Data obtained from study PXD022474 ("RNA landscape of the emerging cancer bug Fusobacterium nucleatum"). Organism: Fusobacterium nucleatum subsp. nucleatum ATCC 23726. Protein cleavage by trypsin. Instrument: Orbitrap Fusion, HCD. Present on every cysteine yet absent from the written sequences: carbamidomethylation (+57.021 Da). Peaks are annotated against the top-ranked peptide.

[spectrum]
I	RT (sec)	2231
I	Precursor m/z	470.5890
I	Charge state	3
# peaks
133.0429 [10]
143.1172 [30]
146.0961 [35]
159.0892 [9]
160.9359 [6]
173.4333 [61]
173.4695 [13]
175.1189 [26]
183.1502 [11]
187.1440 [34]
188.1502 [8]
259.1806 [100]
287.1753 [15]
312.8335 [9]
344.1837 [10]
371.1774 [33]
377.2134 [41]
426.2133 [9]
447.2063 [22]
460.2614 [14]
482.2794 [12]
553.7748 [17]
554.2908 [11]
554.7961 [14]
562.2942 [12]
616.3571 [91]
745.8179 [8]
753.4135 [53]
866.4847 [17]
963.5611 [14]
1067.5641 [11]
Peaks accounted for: 175.12 y1 | 460.26 y3 | 616.36 y5 | 753.41 y6 | 377.21 y6²⁺ | 963.56 y8 | 482.28 y8²⁺ | 562.29 y9²⁺ | 287.18 b2 | 447.21 b3 | 426.21 b7²⁺ | 553.77 y9-NH3²⁺ | 146.10 a1 | 259.18 a2 | 371.18 int(ICP) | 133.04 Imm-C(cam) | 159.09 Imm-W
Possible peptides:
1. [+26.0157]-FICPLHGVVWR (0.80)